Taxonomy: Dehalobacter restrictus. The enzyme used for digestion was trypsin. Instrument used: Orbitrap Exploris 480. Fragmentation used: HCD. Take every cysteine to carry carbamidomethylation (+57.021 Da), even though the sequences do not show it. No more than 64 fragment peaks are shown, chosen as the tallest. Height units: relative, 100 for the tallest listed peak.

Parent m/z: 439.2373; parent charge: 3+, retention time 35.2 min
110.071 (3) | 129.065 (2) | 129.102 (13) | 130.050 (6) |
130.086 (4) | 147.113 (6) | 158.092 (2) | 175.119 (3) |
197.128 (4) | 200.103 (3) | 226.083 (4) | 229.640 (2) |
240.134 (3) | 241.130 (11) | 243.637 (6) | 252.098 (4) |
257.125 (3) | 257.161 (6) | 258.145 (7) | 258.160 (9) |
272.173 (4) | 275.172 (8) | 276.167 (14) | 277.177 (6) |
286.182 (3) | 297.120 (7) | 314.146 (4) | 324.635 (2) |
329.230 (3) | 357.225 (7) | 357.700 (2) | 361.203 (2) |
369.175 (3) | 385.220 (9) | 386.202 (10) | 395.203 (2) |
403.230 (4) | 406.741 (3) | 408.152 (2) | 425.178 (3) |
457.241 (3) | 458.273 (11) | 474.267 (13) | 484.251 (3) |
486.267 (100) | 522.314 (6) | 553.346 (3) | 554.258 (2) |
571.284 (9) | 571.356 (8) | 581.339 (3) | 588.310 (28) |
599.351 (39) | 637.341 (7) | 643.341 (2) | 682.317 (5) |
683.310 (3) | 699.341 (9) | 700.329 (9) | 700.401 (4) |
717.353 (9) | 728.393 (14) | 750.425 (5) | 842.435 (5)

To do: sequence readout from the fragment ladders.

The precursor, m/z 439.2373 with charge state 3+, has neutral mass 1314.690 Da.

Starting from water plus a proton (19.018), the y series reads from the C-terminus:
y1 147.113: +128.095 = K
y2 275.172: +128.059 = Q
y3 403.230: +128.058 = Q
y4 474.267: +71.037 = A
y5 588.310: +114.043 = N
y6 717.353: +129.043 = E
Last y ion to whole peptide (MH+): 598.34 = a gap, not read here

Series: b; read from: N-terminus; start: a proton (1.007):
b? 357.225: +356.218 = a gap, not read here
b? 486.267: +129.042 = E
b? 599.351: +113.084 = L/I
b? 728.393: +129.042 = E
b? 842.435: +114.042 = N

Sequence with mass gaps: <356.218>ELENAQQK. L = Leu or Ile.

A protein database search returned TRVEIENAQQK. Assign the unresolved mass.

The gap of 356.218 is TRV, calculated 356.217.
The peptide's calculated mass is 1314.689 Da.

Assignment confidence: almost certain, 99%
Annotation:
  129.10 y1-H2O
  130.09 y1-NH3
  147.11 y1
  200.10 internal AQ
  241.13 b2-NH3
  243.64 b4++
  257.13 internal QQ
  257.16 y2-H2O
  258.15 y2-NH3
  275.17 y2
  314.15 internal NAQ
  329.23 a3
  357.23 b3
  385.22 y3-H2O
  386.20 y3-NH3
  403.23 y3
  457.24 b8++
  458.27 a4
  474.27 y4
  486.27 b4
  571.28 y5-NH3
  571.36 a5
  581.34 b5-H2O
  588.31 y5
  599.35 b5
  699.34 y6-H2O
  700.33 y6-NH3
  700.40 a6
  717.35 y6
  728.39 b6
  842.44 b7